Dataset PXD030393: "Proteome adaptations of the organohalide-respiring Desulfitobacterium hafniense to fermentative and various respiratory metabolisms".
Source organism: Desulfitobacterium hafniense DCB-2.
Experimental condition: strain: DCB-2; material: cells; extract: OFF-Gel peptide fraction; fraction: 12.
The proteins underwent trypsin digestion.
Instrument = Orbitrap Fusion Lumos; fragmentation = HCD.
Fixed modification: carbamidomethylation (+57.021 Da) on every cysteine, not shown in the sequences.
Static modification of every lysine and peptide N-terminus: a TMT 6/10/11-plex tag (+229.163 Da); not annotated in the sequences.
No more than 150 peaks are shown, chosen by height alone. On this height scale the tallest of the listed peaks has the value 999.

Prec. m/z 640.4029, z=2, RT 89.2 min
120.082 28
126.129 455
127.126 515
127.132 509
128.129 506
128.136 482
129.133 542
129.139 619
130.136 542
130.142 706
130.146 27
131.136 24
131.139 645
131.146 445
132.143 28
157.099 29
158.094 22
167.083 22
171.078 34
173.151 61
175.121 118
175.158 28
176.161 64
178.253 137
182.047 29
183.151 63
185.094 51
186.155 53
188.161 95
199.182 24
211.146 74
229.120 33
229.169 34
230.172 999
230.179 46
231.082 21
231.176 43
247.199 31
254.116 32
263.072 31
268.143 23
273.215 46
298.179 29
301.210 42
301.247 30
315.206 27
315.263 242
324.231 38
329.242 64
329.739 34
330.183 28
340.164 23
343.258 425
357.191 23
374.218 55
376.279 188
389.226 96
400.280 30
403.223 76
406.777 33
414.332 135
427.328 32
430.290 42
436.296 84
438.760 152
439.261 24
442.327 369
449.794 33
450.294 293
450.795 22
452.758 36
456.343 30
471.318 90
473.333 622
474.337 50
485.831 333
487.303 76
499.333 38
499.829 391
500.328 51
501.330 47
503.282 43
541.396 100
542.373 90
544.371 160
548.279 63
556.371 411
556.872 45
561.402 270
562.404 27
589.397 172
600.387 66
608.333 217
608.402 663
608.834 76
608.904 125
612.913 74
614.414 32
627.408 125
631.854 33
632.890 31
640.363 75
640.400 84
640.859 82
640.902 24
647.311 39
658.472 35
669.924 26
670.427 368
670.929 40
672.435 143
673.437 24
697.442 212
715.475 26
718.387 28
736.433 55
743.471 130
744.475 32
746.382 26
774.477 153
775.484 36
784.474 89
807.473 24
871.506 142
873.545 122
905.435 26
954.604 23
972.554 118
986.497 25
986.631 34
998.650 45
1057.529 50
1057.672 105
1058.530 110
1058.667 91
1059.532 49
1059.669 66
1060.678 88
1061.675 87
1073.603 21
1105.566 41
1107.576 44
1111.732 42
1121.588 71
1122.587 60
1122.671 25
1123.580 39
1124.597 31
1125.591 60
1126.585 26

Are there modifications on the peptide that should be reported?
Modified: yes (oxidation on M4).

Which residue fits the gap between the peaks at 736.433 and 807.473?
The separation is 71.040, consistent with alanine (A) at residue mass 71.037.

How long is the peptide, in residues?
Its length is 7 residues.

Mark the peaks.
imm(F)	120.082
reporter	126.129
reporter	127.126
reporter	127.132
reporter	128.129
reporter	128.136
reporter	129.133
reporter	129.139
reporter	130.136
reporter	130.142
reporter	130.146
reporter	131.136
reporter	131.139
reporter	131.146
reporter iso1	132.143
whole tag	230.172
whole tag iso1	231.176
a(1)	315.263
b(1)	343.258
y(1)	376.279
a(2)	414.332
b(2)	442.327
y(2)	473.333
y(2) iso1	474.337
y(3)	544.371
a(3)	561.402
a(3) iso1	562.404
b(3)	589.397
precursor-CH4SO^2	608.402
precursor-CH4SO^2 iso1	608.904
y(4)-CH4SO	627.408
precursor^2	640.400
precursor^2 iso1	640.902
b(4)-CH4SO	672.435
b(4)-CH4SO iso1	673.437
b(4)	736.433
b(5)-CH4SO	743.471
b(5)-CH4SO iso1	744.475
y(5)-CH4SO	774.477
y(5)-CH4SO iso1	775.484
b(5)	807.473
y(6)-CH4SO	873.545

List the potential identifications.
1. LVFM[Oxidation]APK (99%)

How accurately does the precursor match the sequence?
The theoretical value, m/z 640.3961, yields a relative error of +10.7 ppm.

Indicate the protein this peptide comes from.
1-deoxy-D-xylulose-5-phosphate synthase (dxs, B8FQ45), residues 442 to 448.